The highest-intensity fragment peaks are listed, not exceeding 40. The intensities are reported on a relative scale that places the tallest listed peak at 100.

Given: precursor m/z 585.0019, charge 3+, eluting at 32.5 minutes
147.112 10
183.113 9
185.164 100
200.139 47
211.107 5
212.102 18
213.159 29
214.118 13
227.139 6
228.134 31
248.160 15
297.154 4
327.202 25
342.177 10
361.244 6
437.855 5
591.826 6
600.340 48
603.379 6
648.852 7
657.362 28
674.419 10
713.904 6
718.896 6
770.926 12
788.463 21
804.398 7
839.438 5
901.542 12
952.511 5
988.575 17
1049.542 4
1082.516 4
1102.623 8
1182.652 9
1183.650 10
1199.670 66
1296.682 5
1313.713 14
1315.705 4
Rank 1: LVNINPNSLNANKITK (prob. 99%)
Mods: none | Matched intensity: 90% | Backbone bonds with an ion: 13 of 15 | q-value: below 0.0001 | Precursor neutral mass: 1751.984 Da | Order not shown by the fragments: L1-V2, N12-K13
Explained peaks: y1 147.112, a2 185.164, internal NI-CO 200.139, internal NP 212.102, b2 213.159, internal VN 214.118, internal NI 228.134, y2 248.160, b3 327.202, internal NIN 342.177, y3 361.244, y11-NH3++ 591.826, y11++ 600.340, y5 603.379, y12-NH3++ 648.852, y12++ 657.362, y6 674.419, y13++ 713.904, y14++ 770.926, y7 788.463, y8 901.542, y9 988.575, y10 1102.623, y11-NH3 1182.652, y11-NH3 isotope 1183.650, y11 1199.670, y12-NH3 1296.682, y12 1313.713

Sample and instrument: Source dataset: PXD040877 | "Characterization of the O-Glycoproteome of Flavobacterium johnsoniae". Sample species: Flavobacterium johnsoniae UW101. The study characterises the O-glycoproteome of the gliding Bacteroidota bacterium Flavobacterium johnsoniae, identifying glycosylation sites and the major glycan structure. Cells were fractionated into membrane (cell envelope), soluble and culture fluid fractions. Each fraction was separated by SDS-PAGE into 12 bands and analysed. Recorded for this sample: strain: UW101; extract: SDS-PAGE gel bands, trypsin digest. Digested with trypsin. What were the spectra measured on? Orbitrap Fusion Lumos.